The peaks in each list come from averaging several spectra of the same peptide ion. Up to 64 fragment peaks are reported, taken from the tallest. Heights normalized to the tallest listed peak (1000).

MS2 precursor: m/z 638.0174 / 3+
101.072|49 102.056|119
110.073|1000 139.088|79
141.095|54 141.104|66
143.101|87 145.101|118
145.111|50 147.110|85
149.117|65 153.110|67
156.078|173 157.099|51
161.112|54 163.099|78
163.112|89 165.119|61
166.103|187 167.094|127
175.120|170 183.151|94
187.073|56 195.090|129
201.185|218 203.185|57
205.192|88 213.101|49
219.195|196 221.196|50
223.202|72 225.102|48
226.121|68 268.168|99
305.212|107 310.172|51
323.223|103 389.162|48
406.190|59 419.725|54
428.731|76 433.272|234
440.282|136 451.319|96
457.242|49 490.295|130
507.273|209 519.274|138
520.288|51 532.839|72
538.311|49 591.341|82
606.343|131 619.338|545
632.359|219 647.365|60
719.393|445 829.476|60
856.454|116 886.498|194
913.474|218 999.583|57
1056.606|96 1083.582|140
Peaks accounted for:
- 175.120: y_1
- 406.190: y_3
- 519.274: y_4
- 632.359: y_5
- 719.393: y_6
- 856.454: y_7
- 428.731: y_7^2
- 913.474: y_8
- 457.242: y_8^2
- 1083.582: y_10
- 647.365: y_12^2
- 433.272: b_1
- 490.295: b_2
- 619.338: b_3
- 829.476: b_5
- 886.498: b_6
- 999.583: b_7
- 1056.606: b_8
- 389.162: y_3-NH3
- 419.725: y_7-H2O^2
- 591.341: a_3
- 167.094: internal GH-CO
- 187.073: internal GE
- 195.090: internal GH
- 225.102: internal HS
- 268.168: internal PLG
- 101.072: Imm-Q
- 102.056: Imm-E
- 110.073: Imm-H
- 305.212: intact tag
Suggested sequence: (itraq8)-QGEPLGLGHSILC(cam)AR
Confidence in the match: 0.99
Formula: C75[13C]7H138N25[15N]O24S
Monoisotopic mass: 1911.0303 Da
Intensity explained: 61%
Bond coverage: 12 of 14

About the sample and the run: Source organism: Escherichia coli. Tandem mass spectra were obtained by HCD.